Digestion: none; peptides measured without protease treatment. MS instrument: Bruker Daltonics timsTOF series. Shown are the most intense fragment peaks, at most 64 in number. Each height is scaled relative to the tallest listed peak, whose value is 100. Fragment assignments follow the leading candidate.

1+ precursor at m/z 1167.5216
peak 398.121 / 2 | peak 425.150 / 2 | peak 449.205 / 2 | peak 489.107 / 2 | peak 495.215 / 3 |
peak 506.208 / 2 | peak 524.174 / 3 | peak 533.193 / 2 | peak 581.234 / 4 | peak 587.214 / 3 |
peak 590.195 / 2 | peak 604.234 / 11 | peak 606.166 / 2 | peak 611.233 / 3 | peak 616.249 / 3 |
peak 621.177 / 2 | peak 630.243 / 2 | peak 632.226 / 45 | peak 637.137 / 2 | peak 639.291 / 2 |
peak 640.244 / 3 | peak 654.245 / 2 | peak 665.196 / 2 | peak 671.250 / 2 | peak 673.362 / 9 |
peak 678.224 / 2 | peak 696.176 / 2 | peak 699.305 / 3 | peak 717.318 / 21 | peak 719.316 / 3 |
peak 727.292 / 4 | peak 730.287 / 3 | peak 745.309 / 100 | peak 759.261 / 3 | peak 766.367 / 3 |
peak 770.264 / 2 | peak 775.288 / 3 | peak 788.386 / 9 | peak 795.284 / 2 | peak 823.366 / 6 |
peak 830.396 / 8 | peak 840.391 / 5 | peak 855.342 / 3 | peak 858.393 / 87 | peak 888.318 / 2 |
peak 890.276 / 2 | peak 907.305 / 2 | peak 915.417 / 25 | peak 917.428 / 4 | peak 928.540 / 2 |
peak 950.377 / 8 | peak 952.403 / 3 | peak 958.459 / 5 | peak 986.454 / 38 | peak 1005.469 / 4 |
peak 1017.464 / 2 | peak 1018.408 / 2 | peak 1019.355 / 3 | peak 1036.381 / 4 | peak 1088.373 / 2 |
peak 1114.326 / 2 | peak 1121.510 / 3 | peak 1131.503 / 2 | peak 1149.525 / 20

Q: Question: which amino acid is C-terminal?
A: Y, tyrosine.

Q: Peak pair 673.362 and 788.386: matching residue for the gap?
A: The spacing comes out at 115.024. That corresponds to aspartate (D), residue mass 115.027.

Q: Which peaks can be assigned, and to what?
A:
495.215: EDHI internal
604.234: a5
632.226: b5
673.362: y6
717.318: a6
727.292: b6-H2O
745.309: b6
788.386: y7
830.396: a7
858.393: b7
915.417: b8
917.428: y8
958.459: a9
986.454: b9

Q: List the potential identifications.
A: YSEDHIIGAY
Assignment confidence: confident

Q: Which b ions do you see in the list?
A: b5, b6, b7, b8 and b9.

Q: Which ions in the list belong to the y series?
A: y6, y7 and y8.

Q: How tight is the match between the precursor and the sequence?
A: By calculation the m/z is 1167.5317, which means an error of -8.6 ppm.

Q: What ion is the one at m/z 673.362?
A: m/z 673.362 is labelled y6, which refers to the last 6 residues (HIIGAY), charge 1+.